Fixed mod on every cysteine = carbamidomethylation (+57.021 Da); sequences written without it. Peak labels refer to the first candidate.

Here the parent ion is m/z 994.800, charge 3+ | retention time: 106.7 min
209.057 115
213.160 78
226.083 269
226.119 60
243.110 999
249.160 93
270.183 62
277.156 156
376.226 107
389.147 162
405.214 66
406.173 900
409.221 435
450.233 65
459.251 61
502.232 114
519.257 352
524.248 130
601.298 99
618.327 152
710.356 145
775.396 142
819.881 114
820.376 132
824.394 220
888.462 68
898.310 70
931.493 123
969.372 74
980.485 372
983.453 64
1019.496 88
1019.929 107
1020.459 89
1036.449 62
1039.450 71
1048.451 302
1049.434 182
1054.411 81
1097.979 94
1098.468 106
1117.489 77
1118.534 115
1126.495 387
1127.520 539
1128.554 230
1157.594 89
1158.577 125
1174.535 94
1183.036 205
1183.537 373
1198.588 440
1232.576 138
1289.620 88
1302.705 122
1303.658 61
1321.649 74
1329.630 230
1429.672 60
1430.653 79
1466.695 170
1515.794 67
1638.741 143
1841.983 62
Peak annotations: 409.221 [y3+ +SFR]; 524.248 [y4+ +D]; 710.356 [y6+ +SV]; 824.394 [y7+ +N]; 980.485 [y9+ +GV]; 1198.588 [y11+ +AF]; 1329.630 [y12+ +M]; 1466.695 [y13+ +H]; 1638.741 [y15+ +GD]; 819.881 [y15++]; 1183.036 [y23++]; 1232.576 [y24++ +V]; 243.110 [b2+ +NQ]; 406.173 [b3+ +Y]; 519.257 [b4+ +L]; 618.327 [b5+ +V]; 1174.535 [y23-NH3++]; 226.083 [b2-NH3+]; 389.147 [b3-NH3+]; 502.232 [b4-NH3+]; 601.298 [b5-NH3+]; 213.160 [internal LV]; 249.160 [internal YL-CO]; 277.156 [internal YL]; 376.226 [internal YLV]; 405.214 [internal QYL]; 820.376 [y15++ 13C]; 1183.537 [y23++ 13C]
Peptide: NQYLVSGVGTNPNGDHMAFGVNSVDSFR
Est. probability: 75%
Alternative assignments: other, probability 25%
Precursor neutral mass: 2981.378 Da

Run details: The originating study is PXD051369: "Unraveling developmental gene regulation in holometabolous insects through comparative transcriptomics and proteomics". The specimen is from Bombyx mori. Experimental condition: material: whole animal; time: pupa, day 3 post-pupation; stage: pupa. Proteins were cut into peptides with trypsin. Instrument and fragmentation method: Orbitrap Exploris 480, HCD.